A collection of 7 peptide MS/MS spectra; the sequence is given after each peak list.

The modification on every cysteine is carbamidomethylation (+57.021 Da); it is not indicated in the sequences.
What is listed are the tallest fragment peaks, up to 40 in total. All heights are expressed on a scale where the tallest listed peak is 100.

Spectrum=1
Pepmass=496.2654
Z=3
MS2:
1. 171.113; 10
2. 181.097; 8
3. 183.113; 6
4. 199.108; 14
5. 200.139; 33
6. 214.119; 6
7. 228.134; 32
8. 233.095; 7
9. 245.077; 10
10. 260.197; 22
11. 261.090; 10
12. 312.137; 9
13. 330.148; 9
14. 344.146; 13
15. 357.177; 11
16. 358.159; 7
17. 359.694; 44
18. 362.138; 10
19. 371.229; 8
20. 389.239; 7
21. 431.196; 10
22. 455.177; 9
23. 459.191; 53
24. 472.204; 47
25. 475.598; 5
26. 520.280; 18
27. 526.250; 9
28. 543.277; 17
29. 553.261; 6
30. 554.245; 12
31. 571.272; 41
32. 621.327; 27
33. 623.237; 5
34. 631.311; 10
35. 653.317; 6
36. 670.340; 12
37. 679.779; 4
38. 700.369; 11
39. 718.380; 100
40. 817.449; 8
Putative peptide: NLEDVVVPTMEIK
Match probability: 99%
Calculated mass: 1485.7749 Da | Precursor error: -0.3 ppm | Cleavages seen: 10 of 12 | Neutral mass: 1485.774 Da
Assigned peaks: 171.113 -> internal-PT-CO, 181.097 -> internal-PT-H2O, 199.108 -> internal-PT, 200.139 -> a2, 228.134 -> b2, 233.095 -> internal-TM, 245.077 -> internal-ED, 260.197 -> y2, 261.090 -> internal-ME, 312.137 -> internal-PTM-H2O, 330.148 -> internal-PTM, 344.146 -> internal-EDV, 357.177 -> b3, 358.159 -> internal-LED, 359.694 -> y6²⁺, 362.138 -> internal-TME, 371.229 -> y3-H2O, 389.239 -> y3, 455.177 -> b4-NH3, 459.191 -> internal-PTME, 472.204 -> b4, 520.280 -> y4, 543.277 -> a5, 553.261 -> b5-H2O, 554.245 -> b5-NH3, 571.272 -> b5, 621.327 -> y5, 653.317 -> b6-NH3, 670.340 -> b6, 700.369 -> y6-H2O, 718.380 -> y6, 817.449 -> y7

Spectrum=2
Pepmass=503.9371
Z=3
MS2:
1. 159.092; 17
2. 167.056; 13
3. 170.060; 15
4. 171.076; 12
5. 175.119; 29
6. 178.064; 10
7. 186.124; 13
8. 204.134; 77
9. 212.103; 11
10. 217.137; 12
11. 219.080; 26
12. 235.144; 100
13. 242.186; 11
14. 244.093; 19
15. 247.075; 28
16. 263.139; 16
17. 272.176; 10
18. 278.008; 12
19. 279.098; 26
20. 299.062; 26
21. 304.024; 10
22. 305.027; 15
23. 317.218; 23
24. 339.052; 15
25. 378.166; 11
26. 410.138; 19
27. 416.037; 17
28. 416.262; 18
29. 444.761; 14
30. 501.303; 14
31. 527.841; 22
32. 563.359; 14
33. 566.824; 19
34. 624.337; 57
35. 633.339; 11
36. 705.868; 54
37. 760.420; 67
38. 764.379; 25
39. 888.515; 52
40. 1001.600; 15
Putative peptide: VYDMLKSENLLGK
Match probability: 99%
Calculated mass: 1508.7909 Da | Precursor error: -0.9 ppm | Cleavages seen: 8 of 12 | Neutral mass: 1508.789 Da
Assigned peaks: 186.124 -> y2-H2O, 204.134 -> y2, 219.080 -> internal-DM-CO, 235.144 -> a2, 242.186 -> internal-LK, 244.093 -> internal-EN, 247.075 -> internal-DM, 263.139 -> b2, 279.098 -> internal-YD, 317.218 -> y3, 378.166 -> b3, 410.138 -> internal-YDM, 444.761 -> y8²⁺, 501.303 -> y9²⁺, 566.824 -> y10²⁺, 624.337 -> y11²⁺, 705.868 -> y12²⁺, 760.420 -> y7, 888.515 -> y8, 1001.600 -> y9

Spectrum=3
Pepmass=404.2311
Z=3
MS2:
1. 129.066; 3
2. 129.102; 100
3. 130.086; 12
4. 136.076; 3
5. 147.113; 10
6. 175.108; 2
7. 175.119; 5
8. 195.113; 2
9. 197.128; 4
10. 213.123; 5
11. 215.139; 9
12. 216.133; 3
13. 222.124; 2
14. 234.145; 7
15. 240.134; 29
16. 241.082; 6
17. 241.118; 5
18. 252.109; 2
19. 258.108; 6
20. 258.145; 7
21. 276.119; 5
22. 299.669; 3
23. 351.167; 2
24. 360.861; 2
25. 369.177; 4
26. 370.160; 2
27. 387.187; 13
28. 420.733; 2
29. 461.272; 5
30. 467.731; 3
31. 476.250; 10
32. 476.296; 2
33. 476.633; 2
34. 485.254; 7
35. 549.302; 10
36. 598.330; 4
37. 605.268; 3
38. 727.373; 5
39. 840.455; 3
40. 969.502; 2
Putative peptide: LKEIEHNLSK
Match probability: 99%
Calculated mass: 1209.6717 Da | Precursor error: -0.2 ppm | Cleavages seen: 8 of 9 | Neutral mass: 1209.671 Da
Assigned peaks: 129.102 -> y1-H2O, 130.086 -> y1-NH3, 147.113 -> y1, 216.133 -> y2-H2O, 234.145 -> y2, 299.669 -> y5²⁺, 420.733 -> y7²⁺, 461.272 -> y4, 476.250 -> y8-H2O²⁺, 485.254 -> y8²⁺, 549.302 -> y9²⁺, 598.330 -> y5, 727.373 -> y6, 840.455 -> y7, 969.502 -> y8

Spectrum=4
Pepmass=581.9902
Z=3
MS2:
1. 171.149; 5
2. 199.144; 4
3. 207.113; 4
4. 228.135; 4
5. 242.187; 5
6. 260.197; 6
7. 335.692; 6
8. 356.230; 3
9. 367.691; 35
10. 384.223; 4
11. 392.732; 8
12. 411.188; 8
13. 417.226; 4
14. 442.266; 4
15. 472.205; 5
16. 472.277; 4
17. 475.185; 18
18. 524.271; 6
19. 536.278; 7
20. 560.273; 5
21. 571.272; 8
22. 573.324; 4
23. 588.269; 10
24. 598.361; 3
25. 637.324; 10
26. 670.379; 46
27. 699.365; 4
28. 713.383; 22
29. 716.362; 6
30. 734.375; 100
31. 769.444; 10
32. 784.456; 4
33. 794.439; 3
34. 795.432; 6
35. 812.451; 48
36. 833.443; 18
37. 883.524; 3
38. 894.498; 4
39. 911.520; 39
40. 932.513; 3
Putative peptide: LKNLEDVVVPTM[+15.9949]EIK
Match probability: 99%
Calculated mass: 1742.9488 Da | Precursor error: -0.0 ppm | Cleavages seen: 10 of 14 | Neutral mass: 1742.949 Da
Assigned peaks: 171.149 -> internal-VV-CO, 199.144 -> internal-VV, 228.135 -> internal-NL, 242.187 -> b2, 260.197 -> y2, 335.692 -> y6-CH4SO²⁺, 356.230 -> b3, 367.691 -> y6²⁺, 417.226 -> y7²⁺, 472.205 -> internal-NLED, 472.277 -> y4-CH4SO, 475.185 -> internal-PTM[+15.9949]E, 536.278 -> y4, 573.324 -> y5-CH4SO, 588.269 -> internal-PTM[+15.9949]EI, 598.361 -> b5, 637.324 -> y5, 670.379 -> y6-CH4SO, 713.383 -> b6, 716.362 -> y6-H2O, 734.375 -> y6, 769.444 -> y7-CH4SO, 784.456 -> a7, 794.439 -> b7-H2O, 795.432 -> b7-NH3, 812.451 -> b7, 833.443 -> y7, 883.524 -> a8, 894.498 -> b8-NH3, 911.520 -> b8, 932.513 -> y8

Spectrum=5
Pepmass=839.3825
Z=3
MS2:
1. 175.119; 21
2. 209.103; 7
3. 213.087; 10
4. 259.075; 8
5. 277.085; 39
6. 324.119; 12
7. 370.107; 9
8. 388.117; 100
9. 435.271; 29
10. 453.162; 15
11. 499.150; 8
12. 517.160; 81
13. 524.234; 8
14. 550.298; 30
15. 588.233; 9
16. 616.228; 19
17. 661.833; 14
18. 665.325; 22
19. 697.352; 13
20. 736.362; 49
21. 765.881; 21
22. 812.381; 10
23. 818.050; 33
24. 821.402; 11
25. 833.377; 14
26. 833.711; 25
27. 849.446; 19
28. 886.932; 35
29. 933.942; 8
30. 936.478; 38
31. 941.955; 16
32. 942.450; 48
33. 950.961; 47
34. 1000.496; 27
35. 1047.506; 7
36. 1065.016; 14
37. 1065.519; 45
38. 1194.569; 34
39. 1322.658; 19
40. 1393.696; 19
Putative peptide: [-17.0265]-QEM[+15.9949]EVQNQHAKEESLADDLFR
Match probability: 99%
Calculated mass: 2515.1285 Da | Precursor error: -1.1 ppm | Cleavages seen: 16 of 20 | Neutral mass: 2515.126 Da
Assigned peaks: 175.119 -> y1, 209.103 -> internal-HA, 213.087 -> a2, 259.075 -> internal-EM[+15.9949]-H2O, 277.085 -> internal-EM[+15.9949], 324.119 -> b3-CH4SO, 370.107 -> b3-H2O, 388.117 -> b3, 435.271 -> y3, 453.162 -> b4-CH4SO, 499.150 -> b4-H2O, 517.160 -> b4, 550.298 -> y4, 588.233 -> a5, 616.228 -> b5, 661.833 -> y11²⁺, 665.325 -> y5, 697.352 -> y12²⁺, 736.362 -> y6, 765.881 -> y13²⁺, 818.050 -> parent-CH4SO³⁺, 821.402 -> y14-NH3²⁺, 833.377 -> parent-H2O³⁺, 833.711 -> parent-NH3³⁺, 849.446 -> y7, 886.932 -> y15²⁺, 936.478 -> y8, 941.955 -> y16-H2O²⁺, 942.450 -> y16-NH3²⁺, 950.961 -> y16²⁺, 1000.496 -> y17²⁺, 1047.506 -> y9-H2O, 1065.016 -> y18²⁺, 1065.519 -> y9, 1194.569 -> y10, 1322.658 -> y11, 1393.696 -> y12

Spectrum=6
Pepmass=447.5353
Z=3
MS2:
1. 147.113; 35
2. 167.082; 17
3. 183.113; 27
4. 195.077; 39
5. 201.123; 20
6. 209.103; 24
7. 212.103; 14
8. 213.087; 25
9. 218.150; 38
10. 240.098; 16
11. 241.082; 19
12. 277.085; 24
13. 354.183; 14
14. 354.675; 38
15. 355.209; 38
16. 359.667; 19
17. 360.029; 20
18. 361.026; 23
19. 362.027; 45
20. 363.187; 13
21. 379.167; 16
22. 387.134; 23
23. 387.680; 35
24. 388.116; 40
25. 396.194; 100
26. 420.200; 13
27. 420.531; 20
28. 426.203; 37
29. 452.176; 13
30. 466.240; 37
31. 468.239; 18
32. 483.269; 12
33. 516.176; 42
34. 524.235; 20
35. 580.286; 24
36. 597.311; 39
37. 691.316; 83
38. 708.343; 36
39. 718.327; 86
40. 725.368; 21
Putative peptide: [-17.0265]-QEM[+15.9949]EVQNQHAK
Match probability: 99%
Calculated mass: 1339.5827 Da | Precursor error: +1.0 ppm | Cleavages seen: 8 of 10 | Neutral mass: 1339.584 Da
Assigned peaks: 147.113 -> y1, 201.123 -> y2-NH3, 213.087 -> a2, 218.150 -> y2, 241.082 -> b2, 354.675 -> y6-NH3²⁺, 355.209 -> y3, 363.187 -> y6²⁺, 388.116 -> b3, 426.203 -> parent-CH4SO³⁺, 466.240 -> y4-NH3, 468.239 -> y8-H2O²⁺, 483.269 -> y4, 580.286 -> y5-NH3, 597.311 -> y5, 708.343 -> y6-NH3, 725.368 -> y6

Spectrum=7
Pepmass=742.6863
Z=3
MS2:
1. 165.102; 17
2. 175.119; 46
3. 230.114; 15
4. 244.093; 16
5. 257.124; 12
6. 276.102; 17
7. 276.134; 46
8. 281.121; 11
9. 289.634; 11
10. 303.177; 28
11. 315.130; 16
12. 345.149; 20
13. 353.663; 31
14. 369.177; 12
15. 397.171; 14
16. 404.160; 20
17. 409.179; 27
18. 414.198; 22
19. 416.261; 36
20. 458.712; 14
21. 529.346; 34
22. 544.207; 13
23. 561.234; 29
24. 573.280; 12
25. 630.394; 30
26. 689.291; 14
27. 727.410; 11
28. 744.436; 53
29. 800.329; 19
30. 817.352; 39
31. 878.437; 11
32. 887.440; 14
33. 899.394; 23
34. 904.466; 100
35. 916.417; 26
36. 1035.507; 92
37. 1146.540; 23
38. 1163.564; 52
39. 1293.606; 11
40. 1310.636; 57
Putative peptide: QDAVM[+15.9949]QQVFQMCNTLLQR
Match probability: 99%
Calculated mass: 2225.0391 Da | Precursor error: -0.9 ppm | Cleavages seen: 16 of 17 | Neutral mass: 2225.037 Da
Assigned peaks: 175.119 -> y1, 244.093 -> b2, 257.124 -> internal-QQ, 276.102 -> internal-M[+15.9949]Q, 276.134 -> internal-FQ, 303.177 -> y2, 315.130 -> b3, 397.171 -> b4-NH3, 404.160 -> internal-M[+15.9949]QQ, 414.198 -> b4, 416.261 -> y3, 529.346 -> y4, 544.207 -> b5-NH3, 561.234 -> b5, 573.280 -> y9-H2O²⁺, 630.394 -> y5, 689.291 -> b6, 727.410 -> y6-NH3, 744.436 -> y6, 800.329 -> b7-NH3, 817.352 -> b7, 887.440 -> y7-NH3, 899.394 -> b8-NH3, 904.466 -> y7, 916.417 -> b8, 1035.507 -> y8, 1146.540 -> y9-NH3, 1163.564 -> y9, 1293.606 -> y10-NH3, 1310.636 -> y10

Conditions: The sample analysed here came from Homo sapiens. MRN (Expi293F) with 80 bp dsDNA, ATP and ATM crosslinked with BS3, SDS-PAGE, in-gel trypsin digestion, C18 StageTips; EASY-nLC 1200 55 cm C18 column, Orbitrap Exploris 480 DDA top10, stepped HCD; xiSEARCH crosslink search. Proteins were proteolysed with trypsin. The spectra were recorded on Orbitrap Exploris 480. Charge deconvolution was applied to those fragments whose charge was readable.